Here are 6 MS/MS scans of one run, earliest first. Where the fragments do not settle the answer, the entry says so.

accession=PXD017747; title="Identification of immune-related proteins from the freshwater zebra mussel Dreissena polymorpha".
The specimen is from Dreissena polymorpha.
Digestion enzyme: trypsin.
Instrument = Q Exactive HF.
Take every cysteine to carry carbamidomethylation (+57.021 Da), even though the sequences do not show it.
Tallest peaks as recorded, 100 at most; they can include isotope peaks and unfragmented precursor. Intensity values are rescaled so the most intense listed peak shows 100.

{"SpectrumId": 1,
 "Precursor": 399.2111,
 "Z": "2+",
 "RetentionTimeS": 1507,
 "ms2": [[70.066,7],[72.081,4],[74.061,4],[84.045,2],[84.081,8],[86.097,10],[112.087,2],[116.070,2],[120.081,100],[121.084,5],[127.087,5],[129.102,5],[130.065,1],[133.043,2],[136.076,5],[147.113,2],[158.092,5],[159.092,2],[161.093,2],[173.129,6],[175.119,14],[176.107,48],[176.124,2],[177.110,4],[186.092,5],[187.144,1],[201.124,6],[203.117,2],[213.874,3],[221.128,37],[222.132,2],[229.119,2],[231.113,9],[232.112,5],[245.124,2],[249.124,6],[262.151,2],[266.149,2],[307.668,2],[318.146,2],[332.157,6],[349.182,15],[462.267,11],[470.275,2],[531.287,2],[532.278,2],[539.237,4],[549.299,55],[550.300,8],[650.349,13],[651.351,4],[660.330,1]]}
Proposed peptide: FTSLSSR, 98%
Labelled peaks: T immonium = 74.061, L/I immonium = 86.097, R-NH3 immonium = 112.087, F immonium = 120.081, F immonium M+1 = 121.084, y1-NH3 = 158.092, internal SL-CO = 173.129, y1 = 175.119, y1 M+1 = 176.124, internal SL = 201.124, a2 = 221.128, a2 M+1 = 222.132, b2-H2O = 231.113, y2-NH3 = 245.124, b2 = 249.124, y2 = 262.151, y5-H2O++ = 266.149, b3-H2O = 318.146, y3-NH3 = 332.157, y3 = 349.182, y4 = 462.267, y5-H2O = 531.287, y5 = 549.299, y5 M+1 = 550.300, y6 = 650.349, y6 M+1 = 651.351

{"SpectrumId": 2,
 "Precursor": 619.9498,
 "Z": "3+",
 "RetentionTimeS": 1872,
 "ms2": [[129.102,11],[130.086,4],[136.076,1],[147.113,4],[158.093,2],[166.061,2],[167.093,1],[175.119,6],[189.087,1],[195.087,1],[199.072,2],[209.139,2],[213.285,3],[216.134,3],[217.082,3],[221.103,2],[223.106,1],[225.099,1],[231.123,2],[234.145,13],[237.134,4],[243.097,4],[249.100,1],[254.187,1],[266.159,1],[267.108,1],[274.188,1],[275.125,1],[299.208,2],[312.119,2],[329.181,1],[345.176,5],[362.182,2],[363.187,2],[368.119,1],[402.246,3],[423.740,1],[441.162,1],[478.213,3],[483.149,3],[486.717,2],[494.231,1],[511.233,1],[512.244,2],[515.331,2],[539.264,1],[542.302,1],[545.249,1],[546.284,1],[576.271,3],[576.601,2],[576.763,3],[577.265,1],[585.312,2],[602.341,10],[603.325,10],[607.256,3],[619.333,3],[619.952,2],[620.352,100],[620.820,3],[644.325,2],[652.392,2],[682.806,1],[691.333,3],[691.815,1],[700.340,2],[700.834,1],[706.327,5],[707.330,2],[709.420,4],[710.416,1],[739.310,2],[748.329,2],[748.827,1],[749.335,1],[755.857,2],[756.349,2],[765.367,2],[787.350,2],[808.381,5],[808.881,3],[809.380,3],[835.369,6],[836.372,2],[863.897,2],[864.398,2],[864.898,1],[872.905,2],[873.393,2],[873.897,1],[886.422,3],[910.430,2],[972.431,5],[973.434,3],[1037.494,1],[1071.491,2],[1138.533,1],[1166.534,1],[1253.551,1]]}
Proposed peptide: none found

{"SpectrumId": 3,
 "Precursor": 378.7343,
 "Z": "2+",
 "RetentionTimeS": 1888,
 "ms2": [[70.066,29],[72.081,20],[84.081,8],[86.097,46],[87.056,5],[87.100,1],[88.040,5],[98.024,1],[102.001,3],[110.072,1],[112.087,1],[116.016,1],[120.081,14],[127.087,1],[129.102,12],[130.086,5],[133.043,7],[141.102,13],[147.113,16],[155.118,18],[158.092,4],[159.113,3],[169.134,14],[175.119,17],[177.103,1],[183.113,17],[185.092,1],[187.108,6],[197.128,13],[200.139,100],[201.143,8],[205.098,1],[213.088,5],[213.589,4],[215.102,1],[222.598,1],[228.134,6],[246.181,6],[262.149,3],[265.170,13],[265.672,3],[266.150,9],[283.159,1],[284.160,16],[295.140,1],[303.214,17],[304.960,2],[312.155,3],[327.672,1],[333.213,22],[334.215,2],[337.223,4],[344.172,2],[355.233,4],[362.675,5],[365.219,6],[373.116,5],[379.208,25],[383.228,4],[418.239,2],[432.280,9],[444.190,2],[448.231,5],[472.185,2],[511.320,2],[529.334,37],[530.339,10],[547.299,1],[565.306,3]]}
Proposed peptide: NIPVSVK, 85%
Labelled peaks: P immonium = 70.066, V immonium = 72.081, K-NH3 immonium = 84.081, L/I immonium = 86.097, a1 = 87.056, L/I immonium M+1 = 87.100, y1-H2O = 129.102, y1-NH3 = 130.086, y1 = 147.113, internal VS-CO = 159.113, internal PV-CO = 169.134, internal VS = 187.108, internal PV = 197.128, a2 = 200.139, a2 M+1 = 201.143, b2 = 228.134, y2 = 246.181, y5++ = 265.170, y5++ M+1 = 265.672, internal PVS-H2O = 266.150, internal PVS = 284.160, y3 = 333.213, y3 M+1 = 334.215, internal PVSV = 383.228, y4 = 432.280, y5-H2O = 511.320, y5 = 529.334, y5 M+1 = 530.339

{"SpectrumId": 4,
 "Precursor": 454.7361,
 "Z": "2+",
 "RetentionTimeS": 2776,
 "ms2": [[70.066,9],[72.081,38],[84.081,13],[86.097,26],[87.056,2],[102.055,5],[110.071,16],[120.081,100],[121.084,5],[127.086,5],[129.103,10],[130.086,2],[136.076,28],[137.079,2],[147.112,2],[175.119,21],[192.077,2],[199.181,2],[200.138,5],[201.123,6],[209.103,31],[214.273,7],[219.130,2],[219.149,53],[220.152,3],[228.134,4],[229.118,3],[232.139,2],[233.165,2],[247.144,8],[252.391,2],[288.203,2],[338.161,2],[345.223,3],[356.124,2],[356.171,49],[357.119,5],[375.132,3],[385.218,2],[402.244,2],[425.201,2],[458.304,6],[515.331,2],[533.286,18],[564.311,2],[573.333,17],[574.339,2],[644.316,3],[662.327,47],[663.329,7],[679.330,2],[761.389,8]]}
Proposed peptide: FVENMLR, 75% or FVEMNLR, 5%
Labelled peaks for the leading candidate: V immonium = 72.081, L/I immonium = 86.097, N immonium = 87.056, E immonium = 102.055, F immonium = 120.081, F immonium M+1 = 121.084, y1 = 175.119, internal VE-CO = 201.123, a2 = 219.149, a2 M+1 = 220.152, internal VE = 229.118, b2 = 247.144, y2 = 288.203, internal ENM-H2O = 357.119, internal ENM = 375.132, y4 = 533.286, y5-H2O = 644.316, y5 = 662.327, y5 M+1 = 663.329

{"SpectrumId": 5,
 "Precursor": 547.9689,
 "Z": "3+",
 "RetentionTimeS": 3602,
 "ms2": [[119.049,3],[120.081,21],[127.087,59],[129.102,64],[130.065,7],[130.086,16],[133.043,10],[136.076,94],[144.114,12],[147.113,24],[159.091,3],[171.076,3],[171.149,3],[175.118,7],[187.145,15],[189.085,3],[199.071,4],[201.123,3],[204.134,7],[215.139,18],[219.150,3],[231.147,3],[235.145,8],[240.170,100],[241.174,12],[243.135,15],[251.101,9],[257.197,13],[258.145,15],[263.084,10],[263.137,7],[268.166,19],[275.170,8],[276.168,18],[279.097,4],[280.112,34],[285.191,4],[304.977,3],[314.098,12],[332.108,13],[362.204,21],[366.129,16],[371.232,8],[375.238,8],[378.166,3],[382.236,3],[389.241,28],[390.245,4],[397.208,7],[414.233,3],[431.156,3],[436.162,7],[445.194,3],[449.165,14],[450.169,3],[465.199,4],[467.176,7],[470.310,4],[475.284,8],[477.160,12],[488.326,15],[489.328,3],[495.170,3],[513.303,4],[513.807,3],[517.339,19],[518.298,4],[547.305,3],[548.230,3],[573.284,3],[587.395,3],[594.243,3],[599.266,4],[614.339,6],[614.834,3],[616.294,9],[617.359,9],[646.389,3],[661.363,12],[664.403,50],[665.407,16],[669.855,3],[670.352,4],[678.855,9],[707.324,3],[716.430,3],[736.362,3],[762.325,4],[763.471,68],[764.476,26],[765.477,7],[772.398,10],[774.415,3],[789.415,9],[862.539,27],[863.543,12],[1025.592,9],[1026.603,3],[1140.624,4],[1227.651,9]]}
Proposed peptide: unknown

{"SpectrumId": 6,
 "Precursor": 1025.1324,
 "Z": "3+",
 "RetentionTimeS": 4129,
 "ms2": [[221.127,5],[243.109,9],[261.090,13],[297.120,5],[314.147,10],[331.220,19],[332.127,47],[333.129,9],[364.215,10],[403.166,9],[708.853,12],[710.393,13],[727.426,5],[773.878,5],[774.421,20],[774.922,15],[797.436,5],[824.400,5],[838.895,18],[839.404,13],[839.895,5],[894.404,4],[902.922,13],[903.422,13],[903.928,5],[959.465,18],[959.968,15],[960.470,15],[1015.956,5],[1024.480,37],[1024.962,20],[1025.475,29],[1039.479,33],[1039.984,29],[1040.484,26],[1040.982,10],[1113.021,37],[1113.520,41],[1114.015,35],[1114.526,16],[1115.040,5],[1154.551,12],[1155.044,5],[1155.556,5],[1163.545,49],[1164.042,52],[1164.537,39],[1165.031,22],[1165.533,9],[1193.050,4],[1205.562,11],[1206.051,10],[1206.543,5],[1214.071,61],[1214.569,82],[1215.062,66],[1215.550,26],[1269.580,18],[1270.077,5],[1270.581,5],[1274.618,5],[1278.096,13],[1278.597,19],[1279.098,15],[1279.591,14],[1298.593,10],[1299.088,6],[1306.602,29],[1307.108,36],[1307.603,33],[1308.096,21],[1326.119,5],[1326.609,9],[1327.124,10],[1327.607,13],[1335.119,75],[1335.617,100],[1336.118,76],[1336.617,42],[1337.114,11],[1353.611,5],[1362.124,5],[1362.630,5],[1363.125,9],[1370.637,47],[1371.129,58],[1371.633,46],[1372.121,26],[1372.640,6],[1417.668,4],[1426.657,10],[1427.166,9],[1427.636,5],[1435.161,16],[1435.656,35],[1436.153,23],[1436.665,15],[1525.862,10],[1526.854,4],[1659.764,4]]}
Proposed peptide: no reliable match